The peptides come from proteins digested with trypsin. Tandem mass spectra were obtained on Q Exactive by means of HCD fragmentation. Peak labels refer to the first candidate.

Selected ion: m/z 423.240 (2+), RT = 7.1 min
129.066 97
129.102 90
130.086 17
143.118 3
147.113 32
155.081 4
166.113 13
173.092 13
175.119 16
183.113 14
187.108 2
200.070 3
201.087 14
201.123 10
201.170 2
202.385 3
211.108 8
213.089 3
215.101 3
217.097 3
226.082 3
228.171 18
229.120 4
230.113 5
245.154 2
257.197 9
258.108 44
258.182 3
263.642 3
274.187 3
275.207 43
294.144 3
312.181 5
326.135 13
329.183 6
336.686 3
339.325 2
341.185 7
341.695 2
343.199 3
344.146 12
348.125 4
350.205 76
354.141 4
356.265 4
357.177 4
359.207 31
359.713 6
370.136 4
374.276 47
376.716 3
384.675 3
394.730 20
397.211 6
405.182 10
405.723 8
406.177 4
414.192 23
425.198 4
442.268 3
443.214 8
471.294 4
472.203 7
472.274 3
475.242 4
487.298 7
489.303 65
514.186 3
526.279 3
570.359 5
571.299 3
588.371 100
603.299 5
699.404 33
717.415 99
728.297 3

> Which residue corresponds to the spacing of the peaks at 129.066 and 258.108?
The distance between the peaks is 129.042, which fits the residue mass of glutamate (E), 129.043.

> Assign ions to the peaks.
129.066 [b2+], 129.102 [y1-H2O+], 130.086 [y1-NH3+], 147.113 [y1+], 173.092 [internal AE-CO], 187.108 [internal VD-CO], 201.087 [internal AE], 201.123 [internal EV-CO], 211.108 [internal EV-H2O], 215.101 [internal VD], 228.171 [internal VK], 229.120 [internal EV], 230.113 [a3+], 245.154 [y4++], 257.197 [y2-H2O+], 258.108 [b3+], 258.182 [y2-NH3+], 275.207 [y2+], 326.135 [internal EVD-H2O], 329.183 [a4+], 341.185 [b7-H2O++], 343.199 [internal DVK], 344.146 [internal EVD], 350.205 [y6-H2O++], 356.265 [y3-H2O+], 357.177 [b4+], 359.207 [y6++], 374.276 [y3+], 394.730 [y7++], 442.268 [internal VDVK], 443.214 [internal EVDV], 471.294 [y4-H2O+], 472.203 [b5+], 472.274 [y4-NH3+], 489.303 [y4+], 570.359 [y5-H2O+], 588.371 [y5+], 699.404 [y6-H2O+], 717.415 [y6+]

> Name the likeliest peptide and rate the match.
GAEVDVKK (prob. 0.99)

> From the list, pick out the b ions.
b2, b3, b4 and b5.